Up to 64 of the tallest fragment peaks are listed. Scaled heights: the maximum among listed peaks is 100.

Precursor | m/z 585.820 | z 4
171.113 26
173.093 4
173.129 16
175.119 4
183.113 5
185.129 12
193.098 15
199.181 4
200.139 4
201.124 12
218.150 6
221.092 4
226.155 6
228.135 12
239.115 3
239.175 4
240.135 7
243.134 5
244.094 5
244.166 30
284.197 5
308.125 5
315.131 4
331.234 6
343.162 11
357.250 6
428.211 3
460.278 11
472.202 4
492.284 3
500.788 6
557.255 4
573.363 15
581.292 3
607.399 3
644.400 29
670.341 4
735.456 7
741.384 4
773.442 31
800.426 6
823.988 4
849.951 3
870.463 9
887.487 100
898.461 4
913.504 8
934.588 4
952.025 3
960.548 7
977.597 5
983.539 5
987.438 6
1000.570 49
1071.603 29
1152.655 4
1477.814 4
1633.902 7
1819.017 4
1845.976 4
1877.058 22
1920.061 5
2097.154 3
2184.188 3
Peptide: LSGYTEDEKLNIAK(+43.01)QHLLPK (prob. 0.20); or LSGYTEDEK(+43.01)LNIAKQHLLPK (prob. 0.15)
Fragment assignments (top candidate):
y2	244.17
y3	357.25
y5	607.40
y6	735.46
y8	977.60
y15	1819.02
y16	1920.06
y16++	960.55
b2	201.12
y2-H2O	226.16
y16-NH3++	952.03
b2-H2O	183.11
b3-H2O	240.14
a2	173.13

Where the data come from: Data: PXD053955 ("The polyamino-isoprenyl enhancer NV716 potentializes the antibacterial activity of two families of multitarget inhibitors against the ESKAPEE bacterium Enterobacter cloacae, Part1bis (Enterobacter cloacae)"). The sample was obtained from Enterobacter cloacae. Conditions of this sample: strain: ATCC 23355; material: cell lysate; extract: streptavidin enrichment of click-labelled proteins. Enzyme used for proteolysis: trypsin. Note that the instrument was Q Exactive Plus. These are deconvoluted peaks, so an ion of higher charge, the precursor included, can appear at its 1+ m/z.